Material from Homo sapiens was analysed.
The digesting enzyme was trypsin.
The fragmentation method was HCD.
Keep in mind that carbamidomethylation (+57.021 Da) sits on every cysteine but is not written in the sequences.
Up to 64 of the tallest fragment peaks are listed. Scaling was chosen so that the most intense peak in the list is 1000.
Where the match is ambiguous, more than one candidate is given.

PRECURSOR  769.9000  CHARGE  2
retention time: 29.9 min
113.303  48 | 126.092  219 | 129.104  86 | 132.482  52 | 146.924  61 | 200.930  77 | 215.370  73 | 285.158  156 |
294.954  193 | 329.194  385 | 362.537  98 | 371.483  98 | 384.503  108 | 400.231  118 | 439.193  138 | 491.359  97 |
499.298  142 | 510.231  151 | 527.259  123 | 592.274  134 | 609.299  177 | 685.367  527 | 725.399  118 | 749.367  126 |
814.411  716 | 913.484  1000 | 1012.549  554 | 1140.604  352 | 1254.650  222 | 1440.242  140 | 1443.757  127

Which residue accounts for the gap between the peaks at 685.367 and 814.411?
A residue mass of 129.043, that of glutamate (E), matches the observed gap of 129.044.

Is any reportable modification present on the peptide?
Yes, the peptide has acetylation on the N-terminus.

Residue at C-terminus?
Arginine [R].

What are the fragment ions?
329.194: y3 +GPR, 400.231: y4 +A, 499.298: y5 +V, 685.367: y7 +GE, 814.411: y8 +E, 913.484: y9 +V, 1012.549: y10 +V, 1140.604: y12 +GA, 1254.650: y13 +N, 285.158: b2 +[Acetyl]-KN, 527.259: b5 +NGA, 725.399: b7 +VV, 439.193: b4-NH3, 510.231: b5-NH3, 609.299: b6-NH3

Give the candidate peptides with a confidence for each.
{"[Acetyl]-KNNGAVVEGEVAGPR": "confident, 98%"}

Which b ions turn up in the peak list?
b2, b5 and b7.

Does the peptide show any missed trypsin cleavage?
1 missed: after K1.

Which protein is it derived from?
Leucine-rich repeat and immunoglobulin-like domain-containing nogo receptor-interacting protein 2 (LINGO2, Q7L985), residues 585 to 599.